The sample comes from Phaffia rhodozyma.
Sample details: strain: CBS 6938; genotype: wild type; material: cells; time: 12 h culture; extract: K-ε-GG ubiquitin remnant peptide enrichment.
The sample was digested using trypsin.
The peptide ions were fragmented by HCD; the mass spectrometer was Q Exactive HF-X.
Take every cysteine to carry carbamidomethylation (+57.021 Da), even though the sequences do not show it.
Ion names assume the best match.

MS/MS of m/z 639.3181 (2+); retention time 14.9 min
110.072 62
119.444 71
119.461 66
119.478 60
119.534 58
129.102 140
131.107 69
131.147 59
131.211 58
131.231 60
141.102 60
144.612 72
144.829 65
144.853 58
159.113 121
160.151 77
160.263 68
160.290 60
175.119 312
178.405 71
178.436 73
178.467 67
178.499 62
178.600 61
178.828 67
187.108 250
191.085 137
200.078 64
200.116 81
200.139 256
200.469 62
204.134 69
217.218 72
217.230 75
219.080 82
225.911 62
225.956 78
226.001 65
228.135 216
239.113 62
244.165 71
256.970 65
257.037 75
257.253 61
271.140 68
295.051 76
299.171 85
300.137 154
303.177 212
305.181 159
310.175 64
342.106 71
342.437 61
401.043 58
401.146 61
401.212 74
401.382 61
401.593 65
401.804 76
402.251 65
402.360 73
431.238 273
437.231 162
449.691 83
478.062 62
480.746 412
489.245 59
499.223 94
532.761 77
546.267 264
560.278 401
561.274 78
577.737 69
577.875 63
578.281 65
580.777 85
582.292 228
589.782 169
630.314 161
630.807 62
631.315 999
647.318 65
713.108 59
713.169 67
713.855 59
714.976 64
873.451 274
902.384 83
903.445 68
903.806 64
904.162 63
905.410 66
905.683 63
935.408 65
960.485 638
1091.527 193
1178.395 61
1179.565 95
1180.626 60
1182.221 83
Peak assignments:
- y5, 631.315
- y7, 960.485
- y7++, 480.746
- y4, 560.278
- y1, 175.119
- y6, 873.451
- y3, 431.238
- y8++, 546.267
- b2, 187.108
- y2, 303.177
- y8, 1091.527
- y9++, 589.782
- y6++, 437.231
- precursor-H2O++, 630.314
- b3-H2O, 300.137
- SM-CO internal, 191.085
- a2, 159.113
- y9-H2O++, 580.777
- SM internal, 219.080
- SK[GG]A internal, 401.212
- b5, 647.318
- precursor-NH3++, 630.807
Peptide call: VSMSK[GG]AEQQR
Probability: 99%
Modifications: a diglycine remnant of ubiquitin on K5; Elemental formula: C50H88N18O19S; Monoisotopic mass: 1276.6194 Da; Bonds covered: 9 of 9; Source protein: Plasma membrane ATPase (A0A0F7SSU6); Residues: 952-961; Measured neutral mass: 1276.622 Da; Residues the ladder does not order: none